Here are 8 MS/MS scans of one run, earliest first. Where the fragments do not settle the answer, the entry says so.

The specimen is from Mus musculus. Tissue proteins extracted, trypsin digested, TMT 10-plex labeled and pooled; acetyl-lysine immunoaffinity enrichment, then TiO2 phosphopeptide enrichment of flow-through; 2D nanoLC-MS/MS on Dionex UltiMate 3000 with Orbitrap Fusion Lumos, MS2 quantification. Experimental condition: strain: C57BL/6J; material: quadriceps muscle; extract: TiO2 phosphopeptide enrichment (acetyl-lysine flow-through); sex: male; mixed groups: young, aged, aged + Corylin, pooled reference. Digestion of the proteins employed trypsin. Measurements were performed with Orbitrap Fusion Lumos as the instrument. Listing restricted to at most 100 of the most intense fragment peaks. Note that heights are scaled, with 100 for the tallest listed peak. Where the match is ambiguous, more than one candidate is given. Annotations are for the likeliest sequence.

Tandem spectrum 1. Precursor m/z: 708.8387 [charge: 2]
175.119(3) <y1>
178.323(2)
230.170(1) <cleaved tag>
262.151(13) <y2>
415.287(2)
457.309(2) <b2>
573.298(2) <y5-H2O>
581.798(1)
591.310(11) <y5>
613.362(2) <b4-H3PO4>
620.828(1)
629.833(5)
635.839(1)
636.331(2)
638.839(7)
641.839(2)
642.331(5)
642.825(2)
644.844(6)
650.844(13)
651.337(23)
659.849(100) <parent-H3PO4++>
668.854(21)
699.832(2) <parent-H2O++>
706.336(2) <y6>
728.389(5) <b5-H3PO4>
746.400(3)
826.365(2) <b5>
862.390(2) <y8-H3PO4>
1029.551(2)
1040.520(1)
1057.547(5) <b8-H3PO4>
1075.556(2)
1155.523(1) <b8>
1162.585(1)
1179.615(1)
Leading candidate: [TMT6plex]-ARSS[Phospho]DSLESR (confidence 50%); [TMT6plex]-ARS[Phospho]SDSLESR (confidence 50%)
The doubt is over which residue is modified.

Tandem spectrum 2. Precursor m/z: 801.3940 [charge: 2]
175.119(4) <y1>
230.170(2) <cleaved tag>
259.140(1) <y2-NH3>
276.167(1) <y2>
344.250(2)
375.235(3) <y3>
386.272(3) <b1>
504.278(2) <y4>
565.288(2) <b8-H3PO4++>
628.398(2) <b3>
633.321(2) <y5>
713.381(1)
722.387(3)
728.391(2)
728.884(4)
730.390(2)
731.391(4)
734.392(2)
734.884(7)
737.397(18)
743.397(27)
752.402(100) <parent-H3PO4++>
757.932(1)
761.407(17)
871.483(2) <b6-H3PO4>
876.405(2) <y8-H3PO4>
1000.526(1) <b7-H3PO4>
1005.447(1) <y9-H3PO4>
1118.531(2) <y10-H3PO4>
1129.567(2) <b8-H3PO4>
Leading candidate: [TMT6plex]-RLESSS[Phospho]EEVTR (confidence 35%); [TMT6plex]-RLES[Phospho]SSEEVTR (confidence 35%); [TMT6plex]-RLESS[Phospho]SEEVTR (confidence 30%)
The doubt is over which residue is modified.

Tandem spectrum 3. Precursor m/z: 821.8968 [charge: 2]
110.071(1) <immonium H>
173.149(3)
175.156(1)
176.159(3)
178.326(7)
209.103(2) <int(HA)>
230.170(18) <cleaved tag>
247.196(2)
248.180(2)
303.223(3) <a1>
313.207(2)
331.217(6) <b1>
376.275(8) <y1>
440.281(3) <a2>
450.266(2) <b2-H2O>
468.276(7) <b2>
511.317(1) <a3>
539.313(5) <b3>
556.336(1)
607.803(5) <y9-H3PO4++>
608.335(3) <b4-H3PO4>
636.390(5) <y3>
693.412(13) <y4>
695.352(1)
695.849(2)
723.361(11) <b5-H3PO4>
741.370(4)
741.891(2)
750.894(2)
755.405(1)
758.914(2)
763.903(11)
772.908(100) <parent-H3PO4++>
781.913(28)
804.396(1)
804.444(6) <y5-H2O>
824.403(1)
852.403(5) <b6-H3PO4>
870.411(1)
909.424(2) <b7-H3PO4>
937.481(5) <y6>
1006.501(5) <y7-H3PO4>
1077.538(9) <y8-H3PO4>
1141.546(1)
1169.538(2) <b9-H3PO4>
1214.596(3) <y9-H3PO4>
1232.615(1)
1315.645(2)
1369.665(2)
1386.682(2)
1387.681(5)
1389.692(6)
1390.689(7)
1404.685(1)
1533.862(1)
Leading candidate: [TMT6plex]-THAS[Phospho]DEGPYK[TMT6plex] (confidence 99%)
Cleavages seen: 7 of 9

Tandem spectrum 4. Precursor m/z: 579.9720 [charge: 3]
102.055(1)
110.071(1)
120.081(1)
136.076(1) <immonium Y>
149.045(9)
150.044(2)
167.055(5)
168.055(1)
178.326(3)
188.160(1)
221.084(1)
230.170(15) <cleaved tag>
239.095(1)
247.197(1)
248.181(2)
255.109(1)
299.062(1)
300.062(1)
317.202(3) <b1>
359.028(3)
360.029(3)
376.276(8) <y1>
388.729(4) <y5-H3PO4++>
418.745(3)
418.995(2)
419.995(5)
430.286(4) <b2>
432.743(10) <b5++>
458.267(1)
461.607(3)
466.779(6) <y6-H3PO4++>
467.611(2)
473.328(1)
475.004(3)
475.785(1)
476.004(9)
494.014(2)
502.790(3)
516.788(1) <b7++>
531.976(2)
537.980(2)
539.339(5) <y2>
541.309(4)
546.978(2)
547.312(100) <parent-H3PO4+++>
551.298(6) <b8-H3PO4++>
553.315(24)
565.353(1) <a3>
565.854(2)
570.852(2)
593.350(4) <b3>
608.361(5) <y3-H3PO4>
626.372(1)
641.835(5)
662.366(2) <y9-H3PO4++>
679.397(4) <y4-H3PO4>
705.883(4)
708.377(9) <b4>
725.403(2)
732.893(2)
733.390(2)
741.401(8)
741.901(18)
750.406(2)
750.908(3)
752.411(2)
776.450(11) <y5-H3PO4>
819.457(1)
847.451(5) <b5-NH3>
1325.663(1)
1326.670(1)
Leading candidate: [TMT6plex]-SLYDRPAS[Phospho]YK[TMT6plex] (confidence 99%)
Cleavages seen: 8 of 9

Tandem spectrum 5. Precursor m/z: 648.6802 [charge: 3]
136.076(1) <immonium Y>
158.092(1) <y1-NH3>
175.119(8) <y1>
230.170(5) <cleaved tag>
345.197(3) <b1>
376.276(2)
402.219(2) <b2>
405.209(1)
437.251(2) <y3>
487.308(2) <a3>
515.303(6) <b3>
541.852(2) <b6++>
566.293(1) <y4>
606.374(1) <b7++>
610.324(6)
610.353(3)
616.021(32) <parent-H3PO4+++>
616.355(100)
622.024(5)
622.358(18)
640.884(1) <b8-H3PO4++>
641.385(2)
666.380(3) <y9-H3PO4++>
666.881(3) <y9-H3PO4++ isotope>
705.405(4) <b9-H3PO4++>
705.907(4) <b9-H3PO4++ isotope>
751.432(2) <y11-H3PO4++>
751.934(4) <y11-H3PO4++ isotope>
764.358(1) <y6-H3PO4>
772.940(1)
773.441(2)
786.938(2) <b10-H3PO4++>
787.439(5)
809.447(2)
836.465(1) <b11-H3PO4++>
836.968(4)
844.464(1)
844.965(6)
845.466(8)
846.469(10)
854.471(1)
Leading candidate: [TMT6plex]-DGLPLK[TMT6plex]ES[Phospho]EYVR (confidence 99%)
Cleavages seen: 8 of 11

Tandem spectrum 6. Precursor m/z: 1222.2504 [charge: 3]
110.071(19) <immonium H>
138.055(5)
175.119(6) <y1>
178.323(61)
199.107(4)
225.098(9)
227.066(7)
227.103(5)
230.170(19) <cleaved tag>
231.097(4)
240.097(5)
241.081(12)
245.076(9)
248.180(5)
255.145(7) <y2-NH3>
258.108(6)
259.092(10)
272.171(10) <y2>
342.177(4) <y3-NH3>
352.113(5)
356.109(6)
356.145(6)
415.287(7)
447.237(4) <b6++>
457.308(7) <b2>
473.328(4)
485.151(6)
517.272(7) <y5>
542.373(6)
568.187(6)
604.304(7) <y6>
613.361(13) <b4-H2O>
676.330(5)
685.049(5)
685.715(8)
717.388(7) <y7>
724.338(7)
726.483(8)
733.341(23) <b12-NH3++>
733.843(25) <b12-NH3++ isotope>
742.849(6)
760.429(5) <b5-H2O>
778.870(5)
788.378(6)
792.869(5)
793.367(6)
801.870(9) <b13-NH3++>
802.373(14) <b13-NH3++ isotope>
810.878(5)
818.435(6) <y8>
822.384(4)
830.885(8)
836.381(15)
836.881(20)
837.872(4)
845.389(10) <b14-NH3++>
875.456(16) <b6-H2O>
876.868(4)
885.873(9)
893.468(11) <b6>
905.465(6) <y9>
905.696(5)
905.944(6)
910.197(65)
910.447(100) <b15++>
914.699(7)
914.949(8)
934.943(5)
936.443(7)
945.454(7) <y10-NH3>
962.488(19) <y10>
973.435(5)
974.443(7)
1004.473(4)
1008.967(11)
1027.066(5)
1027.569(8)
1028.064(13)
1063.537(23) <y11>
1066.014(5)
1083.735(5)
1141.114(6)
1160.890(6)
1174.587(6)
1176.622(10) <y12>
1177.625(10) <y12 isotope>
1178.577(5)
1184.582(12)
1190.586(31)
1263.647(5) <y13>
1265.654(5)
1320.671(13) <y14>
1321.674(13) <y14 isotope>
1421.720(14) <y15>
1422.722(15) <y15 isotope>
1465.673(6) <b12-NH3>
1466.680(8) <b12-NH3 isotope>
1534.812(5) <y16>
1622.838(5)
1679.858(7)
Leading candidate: [TMT6plex]-ARSSFDSSTAENHSLSGS[Phospho]LTGSLTGSTLSSASPR (confidence 60%); [TMT6plex]-ARSSFDSSTAENHSLS[Phospho]GSLTGSLTGSTLSSASPR (confidence 20%); [TMT6plex]-ARSSFDSSTAENHS[Phospho]LSGSLTGSLTGSTLSSASPR (confidence 10%)
The doubt is over which residue is modified.

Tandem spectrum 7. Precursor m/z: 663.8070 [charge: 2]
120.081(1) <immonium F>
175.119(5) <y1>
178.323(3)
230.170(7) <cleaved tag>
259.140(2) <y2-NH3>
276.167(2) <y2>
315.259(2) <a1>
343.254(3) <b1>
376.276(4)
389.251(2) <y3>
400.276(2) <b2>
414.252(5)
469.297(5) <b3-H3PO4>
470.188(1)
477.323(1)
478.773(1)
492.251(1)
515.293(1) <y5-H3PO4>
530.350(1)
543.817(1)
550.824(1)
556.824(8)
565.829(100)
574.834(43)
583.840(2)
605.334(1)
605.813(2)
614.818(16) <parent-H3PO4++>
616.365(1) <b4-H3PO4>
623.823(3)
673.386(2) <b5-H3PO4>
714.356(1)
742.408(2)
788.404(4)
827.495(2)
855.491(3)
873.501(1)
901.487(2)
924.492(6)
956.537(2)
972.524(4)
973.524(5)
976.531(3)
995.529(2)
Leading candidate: [TMT6plex]-LGS[Phospho]FGS[Phospho]ITR (confidence 99%)
Cleavages seen: 5 of 8

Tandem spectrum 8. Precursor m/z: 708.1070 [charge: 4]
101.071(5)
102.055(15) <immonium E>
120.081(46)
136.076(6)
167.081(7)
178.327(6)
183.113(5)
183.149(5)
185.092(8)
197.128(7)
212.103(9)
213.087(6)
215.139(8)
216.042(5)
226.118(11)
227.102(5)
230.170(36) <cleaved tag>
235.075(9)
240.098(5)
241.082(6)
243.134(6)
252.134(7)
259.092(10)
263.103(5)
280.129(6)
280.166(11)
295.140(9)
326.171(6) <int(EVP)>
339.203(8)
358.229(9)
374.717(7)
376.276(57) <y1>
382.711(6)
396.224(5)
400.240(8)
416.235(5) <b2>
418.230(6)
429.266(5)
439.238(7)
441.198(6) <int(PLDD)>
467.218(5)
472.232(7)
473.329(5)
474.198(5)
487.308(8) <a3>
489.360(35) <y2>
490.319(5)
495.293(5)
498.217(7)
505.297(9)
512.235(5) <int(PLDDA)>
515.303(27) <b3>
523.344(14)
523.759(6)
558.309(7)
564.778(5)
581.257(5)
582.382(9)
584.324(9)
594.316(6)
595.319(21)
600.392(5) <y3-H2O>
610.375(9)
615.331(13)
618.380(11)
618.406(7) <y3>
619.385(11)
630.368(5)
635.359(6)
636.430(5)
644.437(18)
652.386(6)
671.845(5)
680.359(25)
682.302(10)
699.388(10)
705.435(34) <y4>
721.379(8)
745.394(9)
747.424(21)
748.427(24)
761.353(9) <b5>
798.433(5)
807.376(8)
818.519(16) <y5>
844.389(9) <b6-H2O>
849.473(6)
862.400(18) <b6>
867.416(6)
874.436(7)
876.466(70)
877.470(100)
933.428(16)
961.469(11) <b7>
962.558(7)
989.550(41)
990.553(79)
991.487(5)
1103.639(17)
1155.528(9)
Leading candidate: [TMT6plex]-GEVPC[Methylthio]TVTTAS[Phospho]PLDDAVLSELK[TMT6plex] (confidence 65%); [TMT6plex]-GEVPC[Methylthio]TVT[Phospho]TASPLDDAVLSELK[TMT6plex] (confidence 20%); [TMT6plex]-GEVPC[Methylthio]TVTT[Phospho]ASPLDDAVLSELK[TMT6plex] (confidence 15%)
The doubt is over which residue is modified.